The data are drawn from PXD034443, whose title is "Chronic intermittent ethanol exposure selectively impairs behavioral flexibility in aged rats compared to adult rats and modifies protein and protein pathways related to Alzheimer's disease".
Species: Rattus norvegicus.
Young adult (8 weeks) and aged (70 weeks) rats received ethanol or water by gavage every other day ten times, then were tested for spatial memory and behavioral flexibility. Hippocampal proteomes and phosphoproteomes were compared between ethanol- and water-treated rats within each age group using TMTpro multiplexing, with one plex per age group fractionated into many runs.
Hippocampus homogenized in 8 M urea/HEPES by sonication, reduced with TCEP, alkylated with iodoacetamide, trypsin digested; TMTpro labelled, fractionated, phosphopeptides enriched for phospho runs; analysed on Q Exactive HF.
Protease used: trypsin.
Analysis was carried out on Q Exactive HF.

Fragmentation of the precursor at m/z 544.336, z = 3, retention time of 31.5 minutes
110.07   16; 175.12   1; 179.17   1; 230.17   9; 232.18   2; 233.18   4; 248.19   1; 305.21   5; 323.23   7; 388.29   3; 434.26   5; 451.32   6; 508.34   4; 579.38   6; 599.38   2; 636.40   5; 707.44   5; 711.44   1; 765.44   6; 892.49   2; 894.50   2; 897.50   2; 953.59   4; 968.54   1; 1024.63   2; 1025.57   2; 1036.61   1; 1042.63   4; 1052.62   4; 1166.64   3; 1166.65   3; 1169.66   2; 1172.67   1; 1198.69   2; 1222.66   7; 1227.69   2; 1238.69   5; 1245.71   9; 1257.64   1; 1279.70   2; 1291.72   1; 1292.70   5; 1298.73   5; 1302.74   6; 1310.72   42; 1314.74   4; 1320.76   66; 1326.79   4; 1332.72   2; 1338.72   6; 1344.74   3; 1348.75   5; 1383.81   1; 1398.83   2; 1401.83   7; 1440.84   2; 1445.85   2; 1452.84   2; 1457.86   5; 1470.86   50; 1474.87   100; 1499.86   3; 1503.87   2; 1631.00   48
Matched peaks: whole tag 305.21, b1+ 434.26, y1+ 451.32, y2+ 508.34, y3+ 579.38, y6++ 599.38, y5+ 765.44, a4+ 1024.63, b4+ 1052.62, precursor+ 1631.00
Call: (+304.21)-EK(+304.21)GEAGK(+304.21) [strong, 90%]
Modifications: a TMTpro tag on the N-terminus, a TMTpro tag on K2 and a TMTpro tag on K7; Elemental formula: C53[13C]21H126N12[15N]6O21; Matched intensity: 17%; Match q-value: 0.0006; Measured neutral mass: 1629.986 Da